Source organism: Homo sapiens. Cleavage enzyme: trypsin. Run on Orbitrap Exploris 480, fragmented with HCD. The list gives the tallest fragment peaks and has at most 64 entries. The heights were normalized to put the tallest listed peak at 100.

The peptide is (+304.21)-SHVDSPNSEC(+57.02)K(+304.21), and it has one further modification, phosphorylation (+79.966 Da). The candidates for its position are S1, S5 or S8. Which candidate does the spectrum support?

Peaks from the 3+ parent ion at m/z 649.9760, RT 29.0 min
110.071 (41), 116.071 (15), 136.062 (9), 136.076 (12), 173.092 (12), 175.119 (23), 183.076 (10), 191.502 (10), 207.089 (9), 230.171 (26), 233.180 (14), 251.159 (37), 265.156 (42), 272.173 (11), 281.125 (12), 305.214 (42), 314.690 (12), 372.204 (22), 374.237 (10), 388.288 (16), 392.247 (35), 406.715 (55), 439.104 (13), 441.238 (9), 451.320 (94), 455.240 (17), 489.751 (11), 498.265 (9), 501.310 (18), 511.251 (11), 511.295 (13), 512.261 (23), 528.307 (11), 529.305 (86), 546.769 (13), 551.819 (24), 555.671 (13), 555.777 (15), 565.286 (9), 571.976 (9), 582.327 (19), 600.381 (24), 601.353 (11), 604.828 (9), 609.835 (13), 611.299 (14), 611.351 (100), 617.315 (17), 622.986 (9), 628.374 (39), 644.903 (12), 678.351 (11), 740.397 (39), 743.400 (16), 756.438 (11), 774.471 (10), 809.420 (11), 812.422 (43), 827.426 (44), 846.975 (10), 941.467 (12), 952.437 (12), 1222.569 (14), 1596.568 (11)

Site: S5. Peptide: (+304.21)-SHVDS(+79.97)PNSEC(+57.02)K(+304.21). A fit to y4 at 827.426 and y5 at 941.467 is obtained with S5 and not with S8. Agreement with b2(2+) at 265.156, b2 at 529.305 and b3 at 628.374 is found for S5 but not for S1.

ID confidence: firm, 99%
Assigned peaks:
y1 451.320
y2 611.351
y3 740.397
y4 827.426
y5 941.467
b1 392.247
b2 529.305
b2(2+) 265.156
b3 628.374
b3(2+) 314.690
b4 743.400
b4(2+) 372.204
y4-H2O 809.420
y6-NH3(2+) 511.251
y8-H3PO4 1222.569
b2-H2O 511.295
b5-H3PO4 812.422
b5-H3PO4(2+) 406.715
b6-H3PO4(2+) 455.240
b7-H3PO4(2+) 512.261
b8-H3PO4(2+) 555.777
a2 501.310
a3 600.381
precursor-H3PO4(3+) 617.315
imm H 110.071
intact tag 305.214